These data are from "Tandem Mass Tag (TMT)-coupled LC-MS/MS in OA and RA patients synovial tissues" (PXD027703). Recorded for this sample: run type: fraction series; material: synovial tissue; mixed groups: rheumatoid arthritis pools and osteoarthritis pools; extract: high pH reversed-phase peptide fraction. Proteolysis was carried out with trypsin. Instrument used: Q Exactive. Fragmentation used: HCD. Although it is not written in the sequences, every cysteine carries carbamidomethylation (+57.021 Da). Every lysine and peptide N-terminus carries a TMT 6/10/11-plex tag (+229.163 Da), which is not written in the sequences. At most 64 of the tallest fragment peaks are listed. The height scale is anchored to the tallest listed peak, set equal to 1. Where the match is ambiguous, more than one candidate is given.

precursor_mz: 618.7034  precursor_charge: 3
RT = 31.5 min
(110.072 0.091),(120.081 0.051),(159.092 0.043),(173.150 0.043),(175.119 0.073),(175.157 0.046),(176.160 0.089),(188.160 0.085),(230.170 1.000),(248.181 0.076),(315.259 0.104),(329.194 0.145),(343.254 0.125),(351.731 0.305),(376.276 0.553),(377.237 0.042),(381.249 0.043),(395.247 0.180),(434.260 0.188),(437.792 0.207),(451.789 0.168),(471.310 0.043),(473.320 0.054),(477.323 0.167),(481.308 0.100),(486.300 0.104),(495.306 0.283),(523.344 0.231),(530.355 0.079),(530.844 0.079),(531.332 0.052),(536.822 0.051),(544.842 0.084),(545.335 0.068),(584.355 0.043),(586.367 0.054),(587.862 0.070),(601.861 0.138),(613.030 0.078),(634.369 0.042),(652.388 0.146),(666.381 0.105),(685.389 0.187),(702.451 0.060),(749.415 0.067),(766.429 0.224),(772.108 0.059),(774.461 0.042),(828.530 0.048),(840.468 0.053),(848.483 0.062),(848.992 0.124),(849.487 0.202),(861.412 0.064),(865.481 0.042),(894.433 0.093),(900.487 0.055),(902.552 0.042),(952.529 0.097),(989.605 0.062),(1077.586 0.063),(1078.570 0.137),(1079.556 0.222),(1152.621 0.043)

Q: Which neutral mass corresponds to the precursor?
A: Neutral mass = 3 × (m/z − 1.00728) = 1853.088 Da.

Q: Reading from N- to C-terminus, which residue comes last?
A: Lysine (K).

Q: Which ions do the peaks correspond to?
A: 376.28 (y_1 +K) | 523.34 (y_2 +F) | 652.39 (y_3 +E) | 766.43 (y_4 +N) | 952.53 (y_6 +SV) | 702.45 (b_2 +KD) | 351.73 (b_2++) | 395.25 (b_3++ +S) | 451.79 (b_4++ +L) | 989.61 (b_5 +S) | 495.31 (b_5++) | 544.84 (b_6++ +V) | 601.86 (b_7++ +N) | 666.38 (b_8++ +E) | 486.30 (b_5-H2O++) | 613.03 (precursor-NH3+++) | 120.08 (Imm-F) | 230.17 (cleaved tag)

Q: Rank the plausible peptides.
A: KDSLSVNEFK, secure